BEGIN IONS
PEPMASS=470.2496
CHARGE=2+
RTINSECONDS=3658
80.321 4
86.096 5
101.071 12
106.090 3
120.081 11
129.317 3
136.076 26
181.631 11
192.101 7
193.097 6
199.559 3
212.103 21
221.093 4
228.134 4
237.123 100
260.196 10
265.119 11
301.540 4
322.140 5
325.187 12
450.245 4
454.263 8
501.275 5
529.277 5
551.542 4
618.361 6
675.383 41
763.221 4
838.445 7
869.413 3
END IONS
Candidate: TYGFPNLK (prob. 0.95)
Error: -1.6 ppm; Matched intensity: 79%; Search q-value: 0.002; Source protein: Large ribosomal subunit protein uL30y (RPL7B, P60040); Residues: 135-142; Precursor neutral mass: 938.485 Da; Cleavage: one end was not made by the enzyme
Interpreted peaks: immonium L/I 86.096, immonium F 120.081, immonium Y 136.076, YG-CO internal 193.097, PN internal 212.103, YG internal 221.093, NL internal 228.134, a2 237.123, y2 260.196, b2 265.119, b3 322.140, PNL internal 325.187, y4-NH3 454.263, y5 618.361, y6 675.383, y7 838.445

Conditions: The sample originates from Arabidopsis thaliana. The sample: genotype: DCS3 overexpression (HA tag); treatment: immunoprecipitation bait DCS3 (HA tag). Proteolytic enzyme: trypsin. MS/MS on Orbitrap Fusion, fragmentation by HCD.